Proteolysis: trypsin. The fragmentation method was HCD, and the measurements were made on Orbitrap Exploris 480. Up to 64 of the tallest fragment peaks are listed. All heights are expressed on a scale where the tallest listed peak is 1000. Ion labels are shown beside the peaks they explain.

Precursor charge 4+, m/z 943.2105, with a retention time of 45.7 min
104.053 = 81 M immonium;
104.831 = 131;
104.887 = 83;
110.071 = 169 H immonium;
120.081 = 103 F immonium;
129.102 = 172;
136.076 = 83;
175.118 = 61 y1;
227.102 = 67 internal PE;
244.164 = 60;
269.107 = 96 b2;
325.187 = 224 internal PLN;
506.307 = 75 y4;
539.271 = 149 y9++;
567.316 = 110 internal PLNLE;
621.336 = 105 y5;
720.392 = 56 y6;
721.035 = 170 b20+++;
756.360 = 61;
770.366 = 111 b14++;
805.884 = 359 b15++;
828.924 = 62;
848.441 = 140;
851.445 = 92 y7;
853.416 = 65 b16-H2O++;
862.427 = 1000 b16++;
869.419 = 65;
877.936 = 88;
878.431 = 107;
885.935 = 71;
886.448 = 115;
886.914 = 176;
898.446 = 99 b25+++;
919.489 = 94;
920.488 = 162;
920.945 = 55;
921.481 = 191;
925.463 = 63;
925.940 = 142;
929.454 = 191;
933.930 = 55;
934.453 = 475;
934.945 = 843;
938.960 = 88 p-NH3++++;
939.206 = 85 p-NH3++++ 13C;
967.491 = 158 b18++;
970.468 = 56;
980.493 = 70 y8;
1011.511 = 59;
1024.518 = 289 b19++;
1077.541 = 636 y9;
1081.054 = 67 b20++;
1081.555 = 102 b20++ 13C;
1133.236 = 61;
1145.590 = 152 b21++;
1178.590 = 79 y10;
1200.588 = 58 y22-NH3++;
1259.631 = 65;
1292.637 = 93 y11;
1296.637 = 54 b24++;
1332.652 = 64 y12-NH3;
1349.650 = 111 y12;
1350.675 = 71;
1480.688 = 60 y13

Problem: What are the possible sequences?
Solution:
1. HMQDADALSVRESVALPLNLEMGNTPEMVDFALR (90%)